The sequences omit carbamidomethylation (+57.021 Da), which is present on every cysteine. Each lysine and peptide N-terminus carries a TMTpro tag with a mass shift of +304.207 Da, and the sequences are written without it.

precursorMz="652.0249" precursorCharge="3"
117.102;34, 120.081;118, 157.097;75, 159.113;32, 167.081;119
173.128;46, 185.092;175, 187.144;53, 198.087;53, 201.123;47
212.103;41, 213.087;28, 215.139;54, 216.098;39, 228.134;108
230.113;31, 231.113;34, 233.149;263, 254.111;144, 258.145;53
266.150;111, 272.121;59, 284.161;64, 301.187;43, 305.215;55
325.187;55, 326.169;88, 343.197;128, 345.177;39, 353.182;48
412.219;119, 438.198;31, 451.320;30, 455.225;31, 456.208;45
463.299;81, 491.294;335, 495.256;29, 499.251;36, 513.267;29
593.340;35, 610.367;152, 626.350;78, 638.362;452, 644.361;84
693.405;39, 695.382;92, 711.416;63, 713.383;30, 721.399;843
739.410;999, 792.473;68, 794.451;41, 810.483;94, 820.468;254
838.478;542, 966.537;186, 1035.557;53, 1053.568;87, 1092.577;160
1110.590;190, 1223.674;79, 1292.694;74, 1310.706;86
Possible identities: {"WFTVQSGLSPSVQTL": "99%"}
Formula: C84[13C]7H141N19[15N]2O26 | Monoisotopic mass: 1953.0532 Da | Error: -0.2 ppm | Matched intensity: 86% | Protein's organism: Rattus norvegicus | Observed mass: 1953.053 Da
Marked peaks: 233.15: y2; 644.36: y6; 491.29: b1; 638.36: b2; 739.41: b3; 838.48: b4; 966.54: b5; 1053.57: b6; 1110.59: b7; 1223.67: b8; 1310.71: b9; 215.14: y2-H2O; 343.20: y3-H2O; 626.35: y6-H2O; 713.38: y7-H2O; 721.40: b3-H2O; 820.47: b4-H2O; 1035.56: b6-H2O; 1092.58: b7-H2O; 1292.69: b9-H2O; 463.30: a1; 610.37: a2; 711.42: a3; 810.48: a4; 157.10: int(SP-CO); 167.08: int(SP-H2O); 173.13: int(TV-CO); 185.09: int(SP); 198.09: int(QS-H2O); 201.12: int(TV); 212.10: int(QT-H2O); 216.10: int(QS); 228.13: int(VQ); 230.11: int(QT); 258.15: int(SGL); 266.15: int(PSV-H2O); 284.16: int(PSV); 345.18: int(SGLS); 412.22: int(PSVQ); 513.27: int(PSVQT); 120.08: immonium F; 305.22: intact tag

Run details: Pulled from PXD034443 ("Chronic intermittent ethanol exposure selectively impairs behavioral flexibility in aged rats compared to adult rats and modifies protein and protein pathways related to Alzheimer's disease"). Sample from Rattus norvegicus. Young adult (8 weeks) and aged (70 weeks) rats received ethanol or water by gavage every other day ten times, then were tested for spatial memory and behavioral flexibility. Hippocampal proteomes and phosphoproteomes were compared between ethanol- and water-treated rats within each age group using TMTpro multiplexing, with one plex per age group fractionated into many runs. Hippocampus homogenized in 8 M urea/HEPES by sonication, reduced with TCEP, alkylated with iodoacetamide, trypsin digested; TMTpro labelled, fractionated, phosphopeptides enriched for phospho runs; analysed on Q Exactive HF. The sample: material: hippocampus; time: aged (70 weeks old at start); tmt mix: ethanol gavage and water gavage rats; fraction: 5. Protease: trypsin. MS instrument: Q Exactive HF.